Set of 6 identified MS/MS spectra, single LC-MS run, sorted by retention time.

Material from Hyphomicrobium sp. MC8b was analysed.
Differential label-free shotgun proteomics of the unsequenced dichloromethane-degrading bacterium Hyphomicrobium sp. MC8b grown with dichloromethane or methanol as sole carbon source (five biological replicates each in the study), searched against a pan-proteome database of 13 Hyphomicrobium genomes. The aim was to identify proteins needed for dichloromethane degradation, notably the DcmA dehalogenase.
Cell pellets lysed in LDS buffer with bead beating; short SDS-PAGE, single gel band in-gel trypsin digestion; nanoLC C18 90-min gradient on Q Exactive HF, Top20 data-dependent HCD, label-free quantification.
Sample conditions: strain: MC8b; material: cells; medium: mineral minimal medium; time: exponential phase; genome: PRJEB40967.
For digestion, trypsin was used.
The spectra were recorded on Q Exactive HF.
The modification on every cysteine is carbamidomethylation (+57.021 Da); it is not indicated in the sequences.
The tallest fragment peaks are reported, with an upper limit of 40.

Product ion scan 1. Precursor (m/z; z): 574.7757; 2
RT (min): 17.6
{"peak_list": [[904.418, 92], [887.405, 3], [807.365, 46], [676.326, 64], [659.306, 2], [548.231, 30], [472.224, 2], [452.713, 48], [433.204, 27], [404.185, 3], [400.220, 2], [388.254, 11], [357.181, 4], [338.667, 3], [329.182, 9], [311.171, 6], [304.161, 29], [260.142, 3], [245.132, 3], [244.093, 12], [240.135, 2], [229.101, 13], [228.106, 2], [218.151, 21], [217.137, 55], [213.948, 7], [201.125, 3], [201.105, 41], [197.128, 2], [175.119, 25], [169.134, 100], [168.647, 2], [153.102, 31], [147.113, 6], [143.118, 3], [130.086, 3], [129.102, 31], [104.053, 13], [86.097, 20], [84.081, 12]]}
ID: LMPMKDEER
Match confidence: almost certain
Lower-ranked matches: none close
Matched intensity: 67%
Fragment annotation:
* 84.081 = K-17 immonium
* 86.097 = L/I immonium
* 104.053 = M immonium
* 175.119 = y1
* 201.105 = internal MP-28
* 217.137 = a2
* 229.101 = internal MP
* 245.132 = b2
* 260.142 = internal MK
* 304.161 = y2
* 338.667 = y5^2
* 404.185 = y6^2
* 433.204 = y3
* 452.713 = y7^2
* 472.224 = internal PMKD
* 548.231 = y4
* 676.326 = y5
* 807.365 = y6
* 904.418 = y7

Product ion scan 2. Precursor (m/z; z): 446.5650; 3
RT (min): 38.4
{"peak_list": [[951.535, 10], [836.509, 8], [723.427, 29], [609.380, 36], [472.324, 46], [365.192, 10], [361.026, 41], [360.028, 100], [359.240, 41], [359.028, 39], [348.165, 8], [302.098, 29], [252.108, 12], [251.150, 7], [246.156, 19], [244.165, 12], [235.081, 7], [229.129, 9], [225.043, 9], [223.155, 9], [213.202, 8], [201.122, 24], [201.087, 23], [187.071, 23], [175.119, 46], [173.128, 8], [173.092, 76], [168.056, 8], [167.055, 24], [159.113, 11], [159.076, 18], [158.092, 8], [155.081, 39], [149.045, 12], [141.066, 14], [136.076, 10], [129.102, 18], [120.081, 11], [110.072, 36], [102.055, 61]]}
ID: AEGEDLNHIIAR
Match confidence: almost certain
Lower-ranked matches: none close
Matched intensity: 58%
Fragment annotation:
* 102.055 = E immonium
* 110.072 = H immonium
* 158.092 = y1-17
* 159.076 = internal EG-28
* 173.092 = a2
* 175.119 = y1
* 187.071 = internal EG
* 201.087 = b2
* 223.155 = internal HI-28
* 229.129 = y2-17
* 246.156 = y2
* 251.150 = internal HI
* 252.108 = internal NH
* 302.098 = internal GED
* 359.240 = y3
* 365.192 = internal LNH
* 472.324 = y4
* 609.380 = y5
* 723.427 = y6
* 836.509 = y7
* 951.535 = y8

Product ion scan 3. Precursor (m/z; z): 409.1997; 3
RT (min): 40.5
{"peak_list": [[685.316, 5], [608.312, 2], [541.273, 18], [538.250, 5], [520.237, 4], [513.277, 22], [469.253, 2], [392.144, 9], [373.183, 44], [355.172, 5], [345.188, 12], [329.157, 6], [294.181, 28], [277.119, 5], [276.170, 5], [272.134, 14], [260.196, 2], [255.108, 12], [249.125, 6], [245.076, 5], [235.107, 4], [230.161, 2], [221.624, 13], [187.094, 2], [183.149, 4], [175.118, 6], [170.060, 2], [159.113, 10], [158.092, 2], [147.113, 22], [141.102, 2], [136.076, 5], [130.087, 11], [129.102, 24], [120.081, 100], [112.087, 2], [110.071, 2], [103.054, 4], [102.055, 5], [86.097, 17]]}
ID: DRTPAFEDFK
Match confidence: almost certain
Lower-ranked matches: none close
Matched intensity: 81%
Fragment annotation:
* 102.055 = E immonium
* 112.087 = R-17 immonium
* 120.081 = F immonium
* 129.102 = y1-18
* 130.087 = y1-17
* 147.113 = y1
* 187.094 = b3^2
* 245.076 = internal ED
* 249.125 = internal FE-28
* 255.108 = b2-17
* 272.134 = b2
* 276.170 = y2-18
* 277.119 = internal FE
* 294.181 = y2
* 345.188 = a3
* 355.172 = b3-18
* 373.183 = b3
* 392.144 = internal FED
* 513.277 = a5
* 520.237 = y4-18
* 538.250 = y4
* 541.273 = b5
* 685.316 = y5

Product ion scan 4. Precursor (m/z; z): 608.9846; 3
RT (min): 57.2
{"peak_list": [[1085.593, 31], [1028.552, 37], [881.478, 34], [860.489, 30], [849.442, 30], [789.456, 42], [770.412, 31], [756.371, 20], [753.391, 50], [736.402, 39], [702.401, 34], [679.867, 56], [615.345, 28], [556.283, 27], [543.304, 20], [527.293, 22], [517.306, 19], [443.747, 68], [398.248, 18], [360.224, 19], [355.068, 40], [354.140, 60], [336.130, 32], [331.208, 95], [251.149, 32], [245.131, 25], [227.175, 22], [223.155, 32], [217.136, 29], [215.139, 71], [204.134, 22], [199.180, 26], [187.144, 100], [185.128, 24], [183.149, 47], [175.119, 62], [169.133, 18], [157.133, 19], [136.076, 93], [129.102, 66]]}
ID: SEHLMLLDLGRNDVGR
Match confidence: highly likely
Lower-ranked matches: none close
Matched intensity: 27%
Fragment annotation:
* 175.119 = y1
* 331.208 = y3
* 336.130 = b3-18
* 354.140 = b3
* 443.747 = y8^2
* 679.867 = y12^2
* 736.402 = y13^2
* 756.371 = y7-17

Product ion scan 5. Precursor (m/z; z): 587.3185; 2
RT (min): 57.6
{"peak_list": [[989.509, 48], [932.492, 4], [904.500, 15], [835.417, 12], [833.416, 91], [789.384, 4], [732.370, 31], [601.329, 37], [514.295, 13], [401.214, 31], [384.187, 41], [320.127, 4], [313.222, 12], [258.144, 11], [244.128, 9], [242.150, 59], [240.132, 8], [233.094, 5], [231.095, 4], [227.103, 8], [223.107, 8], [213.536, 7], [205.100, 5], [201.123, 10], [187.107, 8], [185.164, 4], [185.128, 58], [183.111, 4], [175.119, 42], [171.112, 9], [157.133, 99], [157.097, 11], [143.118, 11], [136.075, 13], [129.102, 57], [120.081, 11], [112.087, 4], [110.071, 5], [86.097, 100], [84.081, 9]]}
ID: ALGVTMSLPER
Match confidence: almost certain
Lower-ranked matches: none close
Matched intensity: 87%
Fragment annotation:
* 86.097 = L/I immonium
* 112.087 = R-17 immonium
* 129.102 = internal GV-28
* 143.118 = internal LG-28
* 157.097 = internal GV
* 157.133 = a2
* 171.112 = internal LG
* 175.119 = y1
* 183.111 = internal VT-18
* 185.128 = b2
* 201.123 = internal VT
* 205.100 = internal TM-28
* 227.103 = internal PE
* 233.094 = internal TM
* 240.132 = internal GVT-18
* 242.150 = b3
* 258.144 = internal GVT
* 320.127 = internal TMS
* 384.187 = y3-17
* 401.214 = y3
* 514.295 = y4
* 601.329 = y5
* 732.370 = y6
* 833.416 = y7
* 932.492 = y8
* 989.509 = y9

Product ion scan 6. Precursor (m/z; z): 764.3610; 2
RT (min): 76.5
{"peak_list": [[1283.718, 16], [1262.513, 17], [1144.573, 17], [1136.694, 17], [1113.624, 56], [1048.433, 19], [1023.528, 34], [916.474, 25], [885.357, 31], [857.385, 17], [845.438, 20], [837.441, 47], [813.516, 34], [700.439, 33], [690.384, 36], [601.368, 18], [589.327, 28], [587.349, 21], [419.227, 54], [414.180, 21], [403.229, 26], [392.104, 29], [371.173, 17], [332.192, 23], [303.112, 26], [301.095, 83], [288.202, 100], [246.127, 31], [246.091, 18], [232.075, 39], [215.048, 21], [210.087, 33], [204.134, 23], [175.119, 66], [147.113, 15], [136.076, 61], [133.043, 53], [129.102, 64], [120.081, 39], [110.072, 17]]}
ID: ACCIWFTGLSGAGK
Match confidence: almost certain
Lower-ranked matches: none close
Matched intensity: 36%
Fragment annotation:
* 120.081 = F immonium
* 129.102 = y1-18
* 133.043 = C(cam) immonium
* 147.113 = y1
* 204.134 = y2
* 232.075 = b2
* 332.192 = y4
* 392.104 = b3
* 419.227 = y5
* 589.327 = y7
* 690.384 = y8
* 837.441 = y9
* 1023.528 = y10
Probably mixed in: MNGLGNEIVVVDLR (2+), giving y1 175.119, b2 246.091, y2 288.202, b3 303.112, y3 403.229, y5 601.368, y6 700.439, y7 813.516, y10 1113.624